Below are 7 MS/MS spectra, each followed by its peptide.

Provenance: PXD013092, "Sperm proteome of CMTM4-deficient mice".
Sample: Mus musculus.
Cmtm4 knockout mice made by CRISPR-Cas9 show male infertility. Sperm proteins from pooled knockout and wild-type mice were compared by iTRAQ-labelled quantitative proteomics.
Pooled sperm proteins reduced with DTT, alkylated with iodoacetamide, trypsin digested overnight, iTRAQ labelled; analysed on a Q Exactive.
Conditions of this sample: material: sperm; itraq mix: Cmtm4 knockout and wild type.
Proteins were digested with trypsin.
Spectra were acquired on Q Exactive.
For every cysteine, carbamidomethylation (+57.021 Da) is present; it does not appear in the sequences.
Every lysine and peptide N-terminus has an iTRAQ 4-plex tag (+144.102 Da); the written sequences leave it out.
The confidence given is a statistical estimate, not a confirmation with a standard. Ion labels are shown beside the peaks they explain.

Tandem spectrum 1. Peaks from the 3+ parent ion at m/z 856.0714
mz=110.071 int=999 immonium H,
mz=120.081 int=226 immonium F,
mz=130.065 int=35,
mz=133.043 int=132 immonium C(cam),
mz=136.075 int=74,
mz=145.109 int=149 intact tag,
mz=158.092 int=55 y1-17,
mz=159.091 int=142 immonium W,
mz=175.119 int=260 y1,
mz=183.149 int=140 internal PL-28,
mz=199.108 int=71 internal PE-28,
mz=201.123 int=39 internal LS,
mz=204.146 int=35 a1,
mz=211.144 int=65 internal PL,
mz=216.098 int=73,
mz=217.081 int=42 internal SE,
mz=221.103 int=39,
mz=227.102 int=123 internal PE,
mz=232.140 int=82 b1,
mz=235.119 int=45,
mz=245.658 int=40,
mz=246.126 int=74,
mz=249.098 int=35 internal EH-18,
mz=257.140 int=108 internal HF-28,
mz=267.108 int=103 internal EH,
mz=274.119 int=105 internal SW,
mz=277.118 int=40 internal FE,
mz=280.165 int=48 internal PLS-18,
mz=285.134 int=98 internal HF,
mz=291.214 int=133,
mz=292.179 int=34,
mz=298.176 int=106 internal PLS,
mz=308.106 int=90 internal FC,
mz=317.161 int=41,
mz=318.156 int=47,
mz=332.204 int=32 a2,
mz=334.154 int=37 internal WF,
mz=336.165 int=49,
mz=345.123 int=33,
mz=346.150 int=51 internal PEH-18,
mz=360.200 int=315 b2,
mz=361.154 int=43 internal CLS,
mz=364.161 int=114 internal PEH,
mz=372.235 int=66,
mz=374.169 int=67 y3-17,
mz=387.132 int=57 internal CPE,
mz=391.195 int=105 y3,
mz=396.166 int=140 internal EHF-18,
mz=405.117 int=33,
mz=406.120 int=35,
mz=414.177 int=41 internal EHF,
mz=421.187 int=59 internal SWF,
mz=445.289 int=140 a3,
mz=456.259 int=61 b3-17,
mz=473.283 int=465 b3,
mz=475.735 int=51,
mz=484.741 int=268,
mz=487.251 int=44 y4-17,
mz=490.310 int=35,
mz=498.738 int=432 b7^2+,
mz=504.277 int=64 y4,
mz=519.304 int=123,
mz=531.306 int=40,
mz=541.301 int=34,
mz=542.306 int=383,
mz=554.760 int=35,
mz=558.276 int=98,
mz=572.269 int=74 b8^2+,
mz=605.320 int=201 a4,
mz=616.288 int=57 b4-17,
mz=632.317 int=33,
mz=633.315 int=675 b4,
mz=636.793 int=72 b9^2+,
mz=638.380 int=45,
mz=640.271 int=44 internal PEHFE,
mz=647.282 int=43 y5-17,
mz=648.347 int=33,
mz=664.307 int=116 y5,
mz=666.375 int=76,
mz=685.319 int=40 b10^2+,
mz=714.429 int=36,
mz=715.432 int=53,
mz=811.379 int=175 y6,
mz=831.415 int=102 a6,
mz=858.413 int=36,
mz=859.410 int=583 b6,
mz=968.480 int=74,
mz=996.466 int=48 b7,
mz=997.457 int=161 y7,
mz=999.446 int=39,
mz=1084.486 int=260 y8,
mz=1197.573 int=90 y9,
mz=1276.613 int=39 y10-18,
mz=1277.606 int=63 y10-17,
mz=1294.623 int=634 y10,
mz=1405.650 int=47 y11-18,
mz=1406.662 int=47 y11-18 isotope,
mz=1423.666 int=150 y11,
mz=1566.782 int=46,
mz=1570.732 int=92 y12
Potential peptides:
* SQLCPEHFEPLSWFCLSER, 0.99
Protein: B box and SPRY domain-containing protein (Bspry, Q80YW5); Precursor neutral mass: 2565.192 Da

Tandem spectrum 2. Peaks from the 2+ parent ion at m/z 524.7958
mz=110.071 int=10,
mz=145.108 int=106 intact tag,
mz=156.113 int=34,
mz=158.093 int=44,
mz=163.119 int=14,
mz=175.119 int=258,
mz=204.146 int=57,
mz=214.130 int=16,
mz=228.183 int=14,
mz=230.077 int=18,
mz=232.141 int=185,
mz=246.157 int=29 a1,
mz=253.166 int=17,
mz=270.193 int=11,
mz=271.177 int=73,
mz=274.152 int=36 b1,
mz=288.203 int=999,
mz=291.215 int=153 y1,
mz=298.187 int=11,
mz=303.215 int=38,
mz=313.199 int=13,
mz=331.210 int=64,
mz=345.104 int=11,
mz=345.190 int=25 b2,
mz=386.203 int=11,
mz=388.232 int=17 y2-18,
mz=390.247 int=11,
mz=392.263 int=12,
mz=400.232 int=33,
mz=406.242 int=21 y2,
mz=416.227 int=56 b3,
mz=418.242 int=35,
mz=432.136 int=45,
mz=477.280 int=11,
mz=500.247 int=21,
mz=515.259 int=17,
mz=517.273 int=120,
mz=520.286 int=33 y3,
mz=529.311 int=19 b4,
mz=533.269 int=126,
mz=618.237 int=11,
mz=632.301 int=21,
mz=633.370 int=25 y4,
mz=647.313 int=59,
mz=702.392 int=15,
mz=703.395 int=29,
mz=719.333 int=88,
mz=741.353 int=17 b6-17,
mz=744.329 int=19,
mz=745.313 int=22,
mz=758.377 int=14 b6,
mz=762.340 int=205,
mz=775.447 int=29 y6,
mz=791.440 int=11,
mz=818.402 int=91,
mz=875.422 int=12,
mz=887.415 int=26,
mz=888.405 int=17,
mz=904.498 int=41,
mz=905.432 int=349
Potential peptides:
* EAALNDK, 0.90
Protein: Na(+)/H(+) exchange regulatory cofactor NHE-RF3 (Pdzk1, Q9JIL4); Precursor neutral mass: 1047.577 Da

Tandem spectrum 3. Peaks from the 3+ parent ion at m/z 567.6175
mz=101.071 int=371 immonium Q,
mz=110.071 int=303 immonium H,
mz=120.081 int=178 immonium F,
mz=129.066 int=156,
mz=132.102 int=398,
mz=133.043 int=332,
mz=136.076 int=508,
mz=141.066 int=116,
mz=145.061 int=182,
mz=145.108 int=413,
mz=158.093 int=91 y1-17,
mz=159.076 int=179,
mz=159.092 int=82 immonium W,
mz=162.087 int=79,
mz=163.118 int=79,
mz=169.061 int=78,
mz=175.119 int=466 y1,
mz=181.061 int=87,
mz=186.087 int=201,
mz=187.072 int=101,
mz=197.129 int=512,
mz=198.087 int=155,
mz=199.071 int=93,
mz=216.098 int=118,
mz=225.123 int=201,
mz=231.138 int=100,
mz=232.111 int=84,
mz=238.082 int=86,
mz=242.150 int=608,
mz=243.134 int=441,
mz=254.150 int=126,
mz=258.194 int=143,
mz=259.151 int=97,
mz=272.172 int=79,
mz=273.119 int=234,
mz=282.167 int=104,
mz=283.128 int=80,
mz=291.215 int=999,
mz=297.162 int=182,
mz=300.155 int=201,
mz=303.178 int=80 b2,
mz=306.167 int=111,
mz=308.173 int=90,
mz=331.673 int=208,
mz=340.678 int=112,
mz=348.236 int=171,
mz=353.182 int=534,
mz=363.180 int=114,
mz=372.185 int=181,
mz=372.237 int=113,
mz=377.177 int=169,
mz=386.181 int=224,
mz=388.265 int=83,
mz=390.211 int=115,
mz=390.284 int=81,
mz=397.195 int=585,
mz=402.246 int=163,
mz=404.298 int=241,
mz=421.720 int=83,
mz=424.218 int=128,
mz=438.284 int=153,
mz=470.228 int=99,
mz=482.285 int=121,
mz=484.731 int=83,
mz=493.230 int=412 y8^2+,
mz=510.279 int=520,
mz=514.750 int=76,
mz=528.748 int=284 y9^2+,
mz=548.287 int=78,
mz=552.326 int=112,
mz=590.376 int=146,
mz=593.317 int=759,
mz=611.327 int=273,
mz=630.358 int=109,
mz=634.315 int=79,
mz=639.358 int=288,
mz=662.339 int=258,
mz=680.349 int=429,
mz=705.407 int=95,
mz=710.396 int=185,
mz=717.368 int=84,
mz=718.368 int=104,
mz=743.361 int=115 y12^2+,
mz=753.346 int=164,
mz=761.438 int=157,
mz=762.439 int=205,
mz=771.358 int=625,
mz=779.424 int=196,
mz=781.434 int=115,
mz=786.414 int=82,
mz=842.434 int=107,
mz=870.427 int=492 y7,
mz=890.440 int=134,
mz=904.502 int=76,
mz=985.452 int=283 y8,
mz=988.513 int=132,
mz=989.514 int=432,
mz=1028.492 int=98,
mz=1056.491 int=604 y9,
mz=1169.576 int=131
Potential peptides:
* ASRWADPDHFAQR, 0.90
Protein: Exostosin-1 (Ext1, P97464); Precursor neutral mass: 1699.831 Da

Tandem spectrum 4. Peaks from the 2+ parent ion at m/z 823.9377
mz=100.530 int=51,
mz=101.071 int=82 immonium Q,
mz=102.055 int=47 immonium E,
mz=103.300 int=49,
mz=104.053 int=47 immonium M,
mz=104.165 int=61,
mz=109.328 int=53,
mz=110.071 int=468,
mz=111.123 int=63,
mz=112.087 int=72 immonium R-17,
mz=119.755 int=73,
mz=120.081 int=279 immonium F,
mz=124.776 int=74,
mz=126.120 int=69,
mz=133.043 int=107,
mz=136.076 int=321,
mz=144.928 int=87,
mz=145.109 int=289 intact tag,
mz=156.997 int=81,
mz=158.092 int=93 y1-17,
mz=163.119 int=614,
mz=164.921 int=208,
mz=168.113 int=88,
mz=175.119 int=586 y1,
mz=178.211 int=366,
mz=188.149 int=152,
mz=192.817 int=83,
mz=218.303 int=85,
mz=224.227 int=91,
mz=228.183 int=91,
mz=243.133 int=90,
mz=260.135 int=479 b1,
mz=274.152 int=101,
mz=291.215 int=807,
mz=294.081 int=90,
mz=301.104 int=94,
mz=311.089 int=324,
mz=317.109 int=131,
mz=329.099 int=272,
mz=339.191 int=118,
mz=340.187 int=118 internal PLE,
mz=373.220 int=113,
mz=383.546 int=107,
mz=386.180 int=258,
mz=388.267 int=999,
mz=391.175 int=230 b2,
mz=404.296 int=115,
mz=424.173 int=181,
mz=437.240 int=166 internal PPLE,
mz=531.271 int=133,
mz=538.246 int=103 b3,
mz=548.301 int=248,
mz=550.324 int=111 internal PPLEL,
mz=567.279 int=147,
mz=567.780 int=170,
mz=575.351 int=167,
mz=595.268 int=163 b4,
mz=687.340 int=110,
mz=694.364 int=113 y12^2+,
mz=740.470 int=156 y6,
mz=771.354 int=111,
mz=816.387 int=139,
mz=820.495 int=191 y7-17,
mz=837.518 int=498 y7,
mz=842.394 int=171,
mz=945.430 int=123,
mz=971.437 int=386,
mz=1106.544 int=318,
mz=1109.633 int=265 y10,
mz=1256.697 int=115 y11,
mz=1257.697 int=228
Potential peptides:
* DMFGSQPPLELIR, 0.99
Protein: Dynein axonemal heavy chain 2 (Dnah2, P0C6F1); Precursor neutral mass: 1645.861 Da

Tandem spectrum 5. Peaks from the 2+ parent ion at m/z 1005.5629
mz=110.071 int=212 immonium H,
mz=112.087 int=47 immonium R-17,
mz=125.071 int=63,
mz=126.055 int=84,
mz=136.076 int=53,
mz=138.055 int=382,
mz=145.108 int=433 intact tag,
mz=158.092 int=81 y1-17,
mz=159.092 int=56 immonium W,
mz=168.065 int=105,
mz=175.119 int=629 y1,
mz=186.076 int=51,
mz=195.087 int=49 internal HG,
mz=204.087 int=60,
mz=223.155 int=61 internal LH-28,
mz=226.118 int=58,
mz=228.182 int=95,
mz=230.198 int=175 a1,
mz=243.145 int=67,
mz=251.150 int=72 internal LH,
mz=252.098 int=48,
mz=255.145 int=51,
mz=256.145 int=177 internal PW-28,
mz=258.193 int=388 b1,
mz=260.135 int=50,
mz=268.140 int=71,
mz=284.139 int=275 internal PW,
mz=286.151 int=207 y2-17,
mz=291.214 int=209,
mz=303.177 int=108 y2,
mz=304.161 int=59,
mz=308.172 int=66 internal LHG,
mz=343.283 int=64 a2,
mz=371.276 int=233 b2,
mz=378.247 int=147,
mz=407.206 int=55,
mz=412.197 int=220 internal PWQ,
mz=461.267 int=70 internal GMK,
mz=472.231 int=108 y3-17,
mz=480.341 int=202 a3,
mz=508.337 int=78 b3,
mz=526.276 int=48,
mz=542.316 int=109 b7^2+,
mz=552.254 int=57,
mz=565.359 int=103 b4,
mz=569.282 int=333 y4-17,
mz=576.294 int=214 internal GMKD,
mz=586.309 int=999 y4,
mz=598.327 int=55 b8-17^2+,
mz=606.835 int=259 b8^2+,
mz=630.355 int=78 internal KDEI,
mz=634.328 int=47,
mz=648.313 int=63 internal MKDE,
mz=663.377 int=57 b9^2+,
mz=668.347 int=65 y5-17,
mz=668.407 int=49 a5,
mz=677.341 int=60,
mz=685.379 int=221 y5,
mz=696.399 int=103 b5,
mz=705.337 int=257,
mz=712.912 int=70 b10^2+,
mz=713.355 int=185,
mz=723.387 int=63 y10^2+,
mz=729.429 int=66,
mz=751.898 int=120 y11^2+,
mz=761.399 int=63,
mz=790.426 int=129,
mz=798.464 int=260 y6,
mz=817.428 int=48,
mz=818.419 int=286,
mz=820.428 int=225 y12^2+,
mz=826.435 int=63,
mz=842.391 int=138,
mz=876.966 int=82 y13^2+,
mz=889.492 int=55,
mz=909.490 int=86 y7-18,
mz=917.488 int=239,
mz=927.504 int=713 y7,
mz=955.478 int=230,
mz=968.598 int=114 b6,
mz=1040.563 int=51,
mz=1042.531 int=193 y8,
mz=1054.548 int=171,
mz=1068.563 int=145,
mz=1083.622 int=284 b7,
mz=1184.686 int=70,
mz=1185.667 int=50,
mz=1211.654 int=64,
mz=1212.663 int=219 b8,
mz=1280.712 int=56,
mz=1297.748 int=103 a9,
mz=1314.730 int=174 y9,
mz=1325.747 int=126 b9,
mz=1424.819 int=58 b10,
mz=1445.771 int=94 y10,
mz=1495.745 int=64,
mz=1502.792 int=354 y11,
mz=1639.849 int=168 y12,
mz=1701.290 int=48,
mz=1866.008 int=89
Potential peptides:
* LLHGMKDEIVPWQR, 0.99
Protein: Palmitoyl-protein thioesterase ABHD10, mitochondrial (Abhd10, Q6PE15); Precursor neutral mass: 2009.111 Da

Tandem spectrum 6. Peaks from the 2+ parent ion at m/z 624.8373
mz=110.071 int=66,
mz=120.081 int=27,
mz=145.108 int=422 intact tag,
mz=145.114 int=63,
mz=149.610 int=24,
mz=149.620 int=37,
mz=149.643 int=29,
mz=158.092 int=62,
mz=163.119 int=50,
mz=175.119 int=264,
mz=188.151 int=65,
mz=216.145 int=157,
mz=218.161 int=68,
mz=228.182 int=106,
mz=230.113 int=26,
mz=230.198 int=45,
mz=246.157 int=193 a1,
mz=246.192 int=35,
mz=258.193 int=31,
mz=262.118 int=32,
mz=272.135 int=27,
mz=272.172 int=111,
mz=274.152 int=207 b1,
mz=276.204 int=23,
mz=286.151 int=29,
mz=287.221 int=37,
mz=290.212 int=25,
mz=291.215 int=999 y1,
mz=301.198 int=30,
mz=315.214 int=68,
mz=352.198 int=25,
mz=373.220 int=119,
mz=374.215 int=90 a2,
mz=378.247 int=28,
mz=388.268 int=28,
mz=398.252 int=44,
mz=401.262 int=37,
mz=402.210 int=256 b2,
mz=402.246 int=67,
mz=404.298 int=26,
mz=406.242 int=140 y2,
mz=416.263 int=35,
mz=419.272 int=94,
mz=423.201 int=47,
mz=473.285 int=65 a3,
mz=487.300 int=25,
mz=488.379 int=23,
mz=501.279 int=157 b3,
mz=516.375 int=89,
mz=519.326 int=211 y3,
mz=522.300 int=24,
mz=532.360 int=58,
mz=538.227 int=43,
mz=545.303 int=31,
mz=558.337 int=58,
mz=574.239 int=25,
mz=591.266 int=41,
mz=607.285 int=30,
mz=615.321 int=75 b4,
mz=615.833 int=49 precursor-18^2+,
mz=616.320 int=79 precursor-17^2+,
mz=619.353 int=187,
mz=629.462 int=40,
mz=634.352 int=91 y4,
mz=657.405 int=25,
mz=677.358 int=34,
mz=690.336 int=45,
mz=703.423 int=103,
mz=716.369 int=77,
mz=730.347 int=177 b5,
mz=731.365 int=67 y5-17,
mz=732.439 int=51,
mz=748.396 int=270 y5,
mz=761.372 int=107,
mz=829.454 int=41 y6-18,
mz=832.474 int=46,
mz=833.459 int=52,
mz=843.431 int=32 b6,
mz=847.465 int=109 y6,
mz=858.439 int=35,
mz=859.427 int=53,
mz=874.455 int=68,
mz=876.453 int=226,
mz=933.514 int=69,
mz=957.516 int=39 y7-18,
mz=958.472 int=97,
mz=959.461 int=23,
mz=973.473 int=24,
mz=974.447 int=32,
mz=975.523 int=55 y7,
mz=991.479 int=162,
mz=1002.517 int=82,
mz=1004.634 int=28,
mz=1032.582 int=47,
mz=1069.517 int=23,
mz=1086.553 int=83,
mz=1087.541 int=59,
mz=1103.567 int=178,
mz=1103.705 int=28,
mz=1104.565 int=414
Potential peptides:
* EQVNDLDK, 0.99
Protein: Melanoma inhibitory activity protein 2 (Mia2, Q91ZV0); Precursor neutral mass: 1247.660 Da

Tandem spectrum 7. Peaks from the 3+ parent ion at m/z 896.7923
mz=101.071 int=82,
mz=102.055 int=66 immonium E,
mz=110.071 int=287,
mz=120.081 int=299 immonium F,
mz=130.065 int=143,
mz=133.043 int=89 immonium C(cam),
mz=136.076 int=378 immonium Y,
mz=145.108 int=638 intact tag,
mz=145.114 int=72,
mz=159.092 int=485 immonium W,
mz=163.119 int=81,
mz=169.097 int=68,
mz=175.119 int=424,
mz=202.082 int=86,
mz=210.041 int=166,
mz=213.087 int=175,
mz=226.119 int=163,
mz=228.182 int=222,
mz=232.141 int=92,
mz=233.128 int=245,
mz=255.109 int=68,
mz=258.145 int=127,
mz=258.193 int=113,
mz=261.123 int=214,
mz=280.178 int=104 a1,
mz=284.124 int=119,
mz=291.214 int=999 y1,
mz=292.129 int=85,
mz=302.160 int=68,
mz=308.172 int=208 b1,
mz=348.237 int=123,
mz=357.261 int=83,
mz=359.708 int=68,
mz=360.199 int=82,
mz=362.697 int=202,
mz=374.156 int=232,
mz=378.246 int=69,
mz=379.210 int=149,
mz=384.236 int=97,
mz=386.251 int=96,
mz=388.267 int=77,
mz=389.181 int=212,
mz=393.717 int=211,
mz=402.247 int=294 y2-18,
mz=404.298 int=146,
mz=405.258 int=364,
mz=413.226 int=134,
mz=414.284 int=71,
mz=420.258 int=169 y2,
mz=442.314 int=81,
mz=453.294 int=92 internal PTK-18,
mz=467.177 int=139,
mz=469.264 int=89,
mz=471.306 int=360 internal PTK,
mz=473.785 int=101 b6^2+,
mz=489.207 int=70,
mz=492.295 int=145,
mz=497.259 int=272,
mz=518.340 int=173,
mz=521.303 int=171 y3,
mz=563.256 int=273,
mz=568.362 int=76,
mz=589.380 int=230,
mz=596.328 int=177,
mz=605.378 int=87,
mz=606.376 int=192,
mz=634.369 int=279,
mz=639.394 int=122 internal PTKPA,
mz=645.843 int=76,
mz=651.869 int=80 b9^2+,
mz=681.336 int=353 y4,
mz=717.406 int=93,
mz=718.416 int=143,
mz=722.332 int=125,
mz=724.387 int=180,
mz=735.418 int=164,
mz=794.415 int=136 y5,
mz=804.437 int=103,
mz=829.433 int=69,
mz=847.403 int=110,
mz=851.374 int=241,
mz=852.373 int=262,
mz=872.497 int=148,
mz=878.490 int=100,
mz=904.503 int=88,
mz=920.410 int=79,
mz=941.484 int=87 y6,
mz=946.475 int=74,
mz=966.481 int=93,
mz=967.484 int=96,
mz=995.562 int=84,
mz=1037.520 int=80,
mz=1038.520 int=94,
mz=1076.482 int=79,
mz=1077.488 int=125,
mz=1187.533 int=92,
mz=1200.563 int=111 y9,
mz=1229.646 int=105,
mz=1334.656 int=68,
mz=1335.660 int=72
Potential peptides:
* YPTKPAIENWGSDFLCTEK, 0.99
Protein: Phospholipase B1, membrane-associated (Plb1, Q3TTY0); Precursor neutral mass: 2687.355 Da